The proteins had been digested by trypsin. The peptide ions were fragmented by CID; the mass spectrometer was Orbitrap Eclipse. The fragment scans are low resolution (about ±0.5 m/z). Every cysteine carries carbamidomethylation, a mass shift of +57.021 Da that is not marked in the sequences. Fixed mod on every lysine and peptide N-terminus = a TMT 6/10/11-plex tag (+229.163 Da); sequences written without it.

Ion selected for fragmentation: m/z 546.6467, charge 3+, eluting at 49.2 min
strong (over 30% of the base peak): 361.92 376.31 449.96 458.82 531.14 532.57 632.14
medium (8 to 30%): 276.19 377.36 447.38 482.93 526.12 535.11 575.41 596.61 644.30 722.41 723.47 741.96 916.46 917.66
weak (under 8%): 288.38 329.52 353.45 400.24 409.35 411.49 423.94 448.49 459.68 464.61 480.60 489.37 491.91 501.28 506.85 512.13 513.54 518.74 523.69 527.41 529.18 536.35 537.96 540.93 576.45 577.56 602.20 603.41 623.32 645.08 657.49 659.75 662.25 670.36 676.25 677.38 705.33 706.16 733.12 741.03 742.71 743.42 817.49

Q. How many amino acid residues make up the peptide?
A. A total of 11 residues.

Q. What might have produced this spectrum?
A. SGIDNTVFQAK, 99%

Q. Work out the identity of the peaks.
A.
| m/z | ion |
|---|---|
| 632.14 | b10++ |
| 361.92 | y4++ |
| 532.57 | b8++ |
| 376.31 | y1 |
| 449.96 | b7-H2O++ |
| 458.82 | b7++ |
| 447.38 | y2 |
| 916.46 | b7 |
| 722.41 | y4 |
| 575.41 | y3 |
| 596.61 | b9++ |
| 377.36 | y1 13C |
| 723.47 | y4 13C |
| 448.49 | y2 13C |
| 817.49 | b6 |